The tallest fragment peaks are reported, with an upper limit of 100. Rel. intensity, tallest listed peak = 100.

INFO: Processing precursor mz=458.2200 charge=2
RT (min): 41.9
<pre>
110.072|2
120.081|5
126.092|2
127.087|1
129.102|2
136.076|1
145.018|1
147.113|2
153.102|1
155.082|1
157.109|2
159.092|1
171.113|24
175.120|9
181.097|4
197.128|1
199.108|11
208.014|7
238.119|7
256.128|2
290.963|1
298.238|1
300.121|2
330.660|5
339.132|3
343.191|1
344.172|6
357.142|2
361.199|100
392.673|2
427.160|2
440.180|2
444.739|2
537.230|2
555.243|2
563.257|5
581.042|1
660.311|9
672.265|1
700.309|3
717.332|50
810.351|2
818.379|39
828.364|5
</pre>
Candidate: PTGPSDWR (prob. 0.99)
Formula: C40H58N12O13 | Precursor mass error: +0.9 ppm | Matched intensity: 86% | Protein: Bifunctional polynucleotide phosphatase/kinase (PNKP, Q96T60) | Location: 186-193 | Measured neutral mass: 914.425 Da
Ion assignments: y1 (175.120), y2 (361.199), y4 (563.257), y5 (660.311), y5++ (330.660), y6 (717.332), y7 (818.379), b2 (199.108), b3 (256.128), b6 (555.243), y1-H2O (157.109), y2-H2O (343.191), y2-NH3 (344.172), y6-NH3 (700.309), b2-H2O (181.097), b3-H2O (238.119), b6-H2O (537.230), a2 (171.113), int GP-CO (127.087), int GP (155.082), int PSD (300.121), int GPSD (357.142), immonium W (159.092)

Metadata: The sample was taken from Homo sapiens. Fragmented by HCD.